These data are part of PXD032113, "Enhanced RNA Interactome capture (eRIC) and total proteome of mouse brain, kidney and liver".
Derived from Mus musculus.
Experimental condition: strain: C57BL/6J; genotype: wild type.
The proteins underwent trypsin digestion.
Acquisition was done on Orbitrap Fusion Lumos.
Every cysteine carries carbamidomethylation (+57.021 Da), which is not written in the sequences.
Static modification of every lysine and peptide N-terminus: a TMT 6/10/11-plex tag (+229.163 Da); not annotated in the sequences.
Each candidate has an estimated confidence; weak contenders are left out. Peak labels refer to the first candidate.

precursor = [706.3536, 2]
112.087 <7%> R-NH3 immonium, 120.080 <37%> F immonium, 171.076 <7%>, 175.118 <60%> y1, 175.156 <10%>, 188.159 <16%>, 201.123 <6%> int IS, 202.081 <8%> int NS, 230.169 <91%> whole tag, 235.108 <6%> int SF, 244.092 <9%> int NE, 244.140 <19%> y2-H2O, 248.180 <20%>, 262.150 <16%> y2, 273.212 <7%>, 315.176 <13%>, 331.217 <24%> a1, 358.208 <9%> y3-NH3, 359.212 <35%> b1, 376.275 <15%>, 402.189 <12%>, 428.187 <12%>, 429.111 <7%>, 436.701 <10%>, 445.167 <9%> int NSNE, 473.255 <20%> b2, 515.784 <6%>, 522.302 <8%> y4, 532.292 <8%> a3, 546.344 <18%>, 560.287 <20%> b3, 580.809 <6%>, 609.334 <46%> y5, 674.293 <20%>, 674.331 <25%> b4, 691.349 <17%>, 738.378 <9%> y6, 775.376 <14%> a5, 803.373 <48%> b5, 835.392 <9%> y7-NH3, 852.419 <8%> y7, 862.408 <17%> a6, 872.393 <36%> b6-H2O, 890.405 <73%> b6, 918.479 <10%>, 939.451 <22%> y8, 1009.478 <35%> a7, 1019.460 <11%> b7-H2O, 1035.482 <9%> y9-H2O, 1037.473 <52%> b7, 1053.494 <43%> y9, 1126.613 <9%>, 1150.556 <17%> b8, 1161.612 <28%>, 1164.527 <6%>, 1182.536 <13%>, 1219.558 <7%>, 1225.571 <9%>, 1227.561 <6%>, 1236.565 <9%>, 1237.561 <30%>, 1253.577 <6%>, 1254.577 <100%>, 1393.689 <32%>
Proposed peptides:
* ENSNESFISR (high, 99%)
Chemical formula: C56[13C]4H95N16[15N]O22 | Error: -1.1 ppm | Bonds covered: 9 of 9 | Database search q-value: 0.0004 | Protein match: Rabankyrin-5 (Ankfy1, Q810B6) | Position in protein: 44-53 | Precursor neutral mass: 1410.693 Da | Order not fixed by the main ion series: none